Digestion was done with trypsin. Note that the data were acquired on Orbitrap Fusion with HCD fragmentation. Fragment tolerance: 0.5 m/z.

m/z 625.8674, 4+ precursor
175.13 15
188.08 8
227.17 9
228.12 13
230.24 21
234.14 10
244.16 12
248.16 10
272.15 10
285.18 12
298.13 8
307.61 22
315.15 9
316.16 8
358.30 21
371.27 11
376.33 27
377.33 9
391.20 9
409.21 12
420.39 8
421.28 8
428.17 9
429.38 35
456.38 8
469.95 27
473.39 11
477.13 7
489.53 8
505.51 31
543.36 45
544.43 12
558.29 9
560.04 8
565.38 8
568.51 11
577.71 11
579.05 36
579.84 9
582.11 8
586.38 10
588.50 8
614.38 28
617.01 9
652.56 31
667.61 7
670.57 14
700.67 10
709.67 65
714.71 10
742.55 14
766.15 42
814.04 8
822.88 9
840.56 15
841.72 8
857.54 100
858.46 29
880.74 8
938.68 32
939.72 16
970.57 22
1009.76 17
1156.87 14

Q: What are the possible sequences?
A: (+229.16)-QANAQDIINFFAPLK(+229.16)PVR
Probability: 99%

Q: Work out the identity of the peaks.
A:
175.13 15 y(1)
188.08 8 unknown
227.17 9 unknown
228.12 13 unknown
230.24 21 unknown
234.14 10 unknown
244.16 12 unknown
248.16 10 unknown
272.15 10 unknown
285.18 12 unknown
298.13 8 unknown
307.61 22 unknown
315.15 9 unknown
316.16 8 unknown
358.30 21 b(1)
371.27 11 y(3)
376.33 27 unknown
377.33 9 unknown
391.20 9 unknown
409.21 12 unknown
420.39 8 unknown
421.28 8 unknown
428.17 9 unknown
429.38 35 b(2)
456.38 8 unknown
469.95 27 y(6)++
473.39 11 unknown
477.13 7 unknown
489.53 8 unknown
505.51 31 y(7)++
543.36 45 b(3)
544.43 12 b(3) isotope
558.29 9 unknown
560.04 8 unknown
565.38 8 unknown
568.51 11 unknown
577.71 11 unknown
579.05 36 y(8)++
579.84 9 unknown
582.11 8 unknown
586.38 10 a(4)
588.50 8 unknown
614.38 28 b(4)
617.01 9 unknown
652.56 31 y(9)++
667.61 7 unknown
670.57 14 unknown
700.67 10 unknown
709.67 65 y(10)++
714.71 10 unknown
742.55 14 b(5)
766.15 42 y(11)++
814.04 8 unknown
822.88 9 y(12)++
840.56 15 unknown
841.72 8 unknown
857.54 100 b(6)
858.46 29 b(6) isotope
880.74 8 unknown
938.68 32 y(6)
939.72 16 y(6) isotope
970.57 22 b(7)
1009.76 17 y(7)
1156.87 14 y(8)

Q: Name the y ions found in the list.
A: y1, y3, y6, y7, y8, y9, y10, y11 and y12.

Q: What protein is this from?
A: G-rich sequence factor 1 (GRSF1, Q12849), residues 411 to 428.